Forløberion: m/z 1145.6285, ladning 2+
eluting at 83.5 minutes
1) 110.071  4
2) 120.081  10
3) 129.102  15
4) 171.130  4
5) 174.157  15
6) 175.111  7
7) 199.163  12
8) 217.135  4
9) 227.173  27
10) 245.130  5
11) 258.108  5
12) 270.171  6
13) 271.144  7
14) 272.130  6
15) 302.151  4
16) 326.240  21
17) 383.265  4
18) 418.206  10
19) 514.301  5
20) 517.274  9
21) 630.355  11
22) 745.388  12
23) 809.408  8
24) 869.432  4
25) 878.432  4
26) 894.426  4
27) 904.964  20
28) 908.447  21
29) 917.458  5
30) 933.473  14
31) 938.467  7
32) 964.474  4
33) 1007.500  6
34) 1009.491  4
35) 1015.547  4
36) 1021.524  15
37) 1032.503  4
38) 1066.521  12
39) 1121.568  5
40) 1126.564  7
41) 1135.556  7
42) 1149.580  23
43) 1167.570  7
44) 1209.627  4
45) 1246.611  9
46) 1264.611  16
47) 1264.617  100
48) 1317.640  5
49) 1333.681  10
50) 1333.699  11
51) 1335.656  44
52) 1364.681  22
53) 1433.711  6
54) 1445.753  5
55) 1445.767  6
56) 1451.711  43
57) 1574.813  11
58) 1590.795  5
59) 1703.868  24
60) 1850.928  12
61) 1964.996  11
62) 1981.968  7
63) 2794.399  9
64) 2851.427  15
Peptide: LLVVGPFLSSQQIYDIVNER 0.99
Mods: none | Molecular formula: C105H168N26O31 | Mass error: +2.4 ppm | Matched intensity: 37% | Bond coverage: 13 of 19 | Precursor neutral mass: 2289.242 Da
Interpreted peaks: 418.206 -> y3 | 517.274 -> y4 | 630.355 -> y5 | 745.388 -> y6 | 908.447 -> y7 | 1021.524 -> y8 | 1149.580 -> y9 | 1364.681 -> y11 | 1451.711 -> y12 | 904.964 -> y15++ | 933.473 -> y16++ | 1964.996 -> y17 | 227.173 -> b2 | 326.240 -> b3 | 1433.711 -> y12-H2O | 302.151 -> internal GPF | 120.081 -> imm F

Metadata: The protease used was trypsin.